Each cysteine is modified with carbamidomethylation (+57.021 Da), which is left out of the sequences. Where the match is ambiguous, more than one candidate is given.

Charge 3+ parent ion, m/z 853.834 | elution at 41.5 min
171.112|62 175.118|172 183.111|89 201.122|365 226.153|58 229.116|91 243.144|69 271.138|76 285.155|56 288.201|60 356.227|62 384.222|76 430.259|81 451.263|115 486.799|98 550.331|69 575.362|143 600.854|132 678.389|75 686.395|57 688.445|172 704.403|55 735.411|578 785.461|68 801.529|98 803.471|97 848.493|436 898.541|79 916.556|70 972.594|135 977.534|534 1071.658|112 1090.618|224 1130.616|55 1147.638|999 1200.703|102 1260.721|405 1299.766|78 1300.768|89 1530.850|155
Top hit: EVPKHLVIIGGGVIGIELGQVYLR (0.99)
Mods: none; Molecular formula: C119H199N31O31; Monoisotopic mass: 2558.4948 Da; Explained intensity: 87%; Cleavages seen: 17 of 23; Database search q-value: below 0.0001; From protein: Dihydrolipoyl dehydrogenase (Fjoh_2133, A5FI10); Species: Flavobacterium johnsoniae; Precursor neutral mass: 2558.480 Da
Labelled peaks:
m/z 175.118: y1
m/z 288.201: y2
m/z 451.263: y3
m/z 550.331: y4
m/z 678.389: y5
m/z 735.411: y6
m/z 848.493: y7
m/z 977.534: y8
m/z 1090.618: y9
m/z 1147.638: y10
m/z 1260.721: y11
m/z 1530.850: y15
m/z 229.116: b2
m/z 704.403: b6
m/z 803.471: b7
m/z 916.556: b8
m/z 1200.703: b12
m/z 600.854: b12++
m/z 1299.766: b13
m/z 1130.616: y10-NH3
m/z 686.395: b6-H2O
m/z 785.461: b7-H2O
m/z 898.541: b8-H2O
m/z 201.122: a2
m/z 171.112: internal IG
m/z 226.153: internal PK
m/z 271.138: internal GGGV
m/z 285.155: internal GQV
m/z 575.362: internal PKHLV
m/z 688.445: internal PKHLVI
m/z 1300.768: b13 isotope

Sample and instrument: Species of origin: Flavobacterium johnsoniae UW101. Proteolysis: trypsin. Data acquired on Orbitrap Fusion Lumos.